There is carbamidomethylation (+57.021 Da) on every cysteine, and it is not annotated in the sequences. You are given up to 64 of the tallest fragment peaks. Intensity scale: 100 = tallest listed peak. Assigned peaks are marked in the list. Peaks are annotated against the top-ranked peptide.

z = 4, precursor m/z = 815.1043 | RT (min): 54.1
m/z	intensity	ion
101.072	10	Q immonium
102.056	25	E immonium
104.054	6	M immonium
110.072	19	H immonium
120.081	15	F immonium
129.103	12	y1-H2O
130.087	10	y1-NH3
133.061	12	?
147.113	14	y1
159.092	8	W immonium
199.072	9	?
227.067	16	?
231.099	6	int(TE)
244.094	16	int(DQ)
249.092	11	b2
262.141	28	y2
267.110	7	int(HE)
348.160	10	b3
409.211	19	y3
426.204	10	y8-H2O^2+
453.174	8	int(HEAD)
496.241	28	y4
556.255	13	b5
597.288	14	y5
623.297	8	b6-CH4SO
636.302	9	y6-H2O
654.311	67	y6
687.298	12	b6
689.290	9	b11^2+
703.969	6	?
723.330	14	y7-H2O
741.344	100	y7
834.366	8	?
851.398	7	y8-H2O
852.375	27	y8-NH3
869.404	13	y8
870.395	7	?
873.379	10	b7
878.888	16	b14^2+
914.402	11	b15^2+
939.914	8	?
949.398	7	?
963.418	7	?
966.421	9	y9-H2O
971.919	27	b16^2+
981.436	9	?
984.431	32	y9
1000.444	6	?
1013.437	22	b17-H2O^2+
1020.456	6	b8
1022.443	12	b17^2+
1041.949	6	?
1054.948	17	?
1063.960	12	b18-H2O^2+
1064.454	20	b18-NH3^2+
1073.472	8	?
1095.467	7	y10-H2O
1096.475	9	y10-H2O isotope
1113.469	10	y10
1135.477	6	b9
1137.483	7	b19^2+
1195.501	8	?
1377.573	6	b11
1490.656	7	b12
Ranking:
1. M[+15.9949]TVAHMWFDNQIHEADTTEDQSGTSFDK | 0.99
Modified residues: oxidation on M1
Formula: C138H201N37O51S2
Error: +5.1 ppm
Intensity explained: 85%
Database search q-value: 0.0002
Neutral mass: 3256.388 Da
Order not fixed by the main ion series: M1-T2, A4-H5, N10-Q11, H13-E14

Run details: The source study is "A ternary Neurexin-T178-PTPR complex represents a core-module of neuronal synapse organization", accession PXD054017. The study's record names Mus musculus and Rattus norvegicus. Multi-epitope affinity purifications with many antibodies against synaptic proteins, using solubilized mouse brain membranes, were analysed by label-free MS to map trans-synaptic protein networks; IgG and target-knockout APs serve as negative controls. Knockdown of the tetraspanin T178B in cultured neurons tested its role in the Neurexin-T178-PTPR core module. Peptides were generated by digestion with trypsin. Peptides were fragmented with HCD.